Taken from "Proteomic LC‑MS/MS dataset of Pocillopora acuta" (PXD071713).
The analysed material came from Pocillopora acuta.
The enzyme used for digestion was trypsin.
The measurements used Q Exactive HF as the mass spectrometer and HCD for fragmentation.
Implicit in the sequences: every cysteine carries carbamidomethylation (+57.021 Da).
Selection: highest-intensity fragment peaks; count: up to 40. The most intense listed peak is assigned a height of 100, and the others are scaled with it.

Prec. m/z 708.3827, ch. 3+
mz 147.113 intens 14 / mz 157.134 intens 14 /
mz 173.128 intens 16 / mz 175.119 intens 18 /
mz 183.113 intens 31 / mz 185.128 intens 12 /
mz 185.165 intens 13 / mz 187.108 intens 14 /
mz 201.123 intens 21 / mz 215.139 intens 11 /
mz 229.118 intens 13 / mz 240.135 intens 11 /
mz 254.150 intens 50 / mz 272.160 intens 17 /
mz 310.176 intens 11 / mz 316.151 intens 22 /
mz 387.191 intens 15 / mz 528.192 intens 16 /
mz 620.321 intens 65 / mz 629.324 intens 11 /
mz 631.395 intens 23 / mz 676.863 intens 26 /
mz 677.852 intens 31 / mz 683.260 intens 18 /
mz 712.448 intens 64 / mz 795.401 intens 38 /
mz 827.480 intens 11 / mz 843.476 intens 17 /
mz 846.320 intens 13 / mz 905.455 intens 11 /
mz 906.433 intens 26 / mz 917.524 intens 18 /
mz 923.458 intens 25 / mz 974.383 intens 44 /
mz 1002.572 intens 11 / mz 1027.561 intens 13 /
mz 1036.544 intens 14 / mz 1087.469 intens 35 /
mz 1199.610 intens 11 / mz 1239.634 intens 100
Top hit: VTAIASVELPDAEDPKNVVR
Match confidence: 0.90
Mods: none
Molecular formula: C92H155N25O32
Calculated mass: 2122.1270 Da
Cleavages seen: 8 of 19
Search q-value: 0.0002
Precursor neutral mass: 2122.126 Da
Residues the ladder does not order: V1-T2, I4-E8, P10-D11, A12-E13, P15-V19
Assignments: {"1239.634": "y11+", "620.321": "y11++", "712.448": "y6+", "254.150": "b3-H2O+", "183.113": "b2-H2O+", "676.863": "y12++", "316.151": "int. SVE", "201.123": "b2+", "175.119": "y1+", "272.160": "b3+", "528.192": "int. PDAED", "173.128": "a2+", "387.191": "int. ASVE", "157.134": "int. AI-CO", "187.108": "int. SV", "1027.561": "y9+", "229.118": "int. VE", "185.128": "int. AI", "827.480": "y7+"}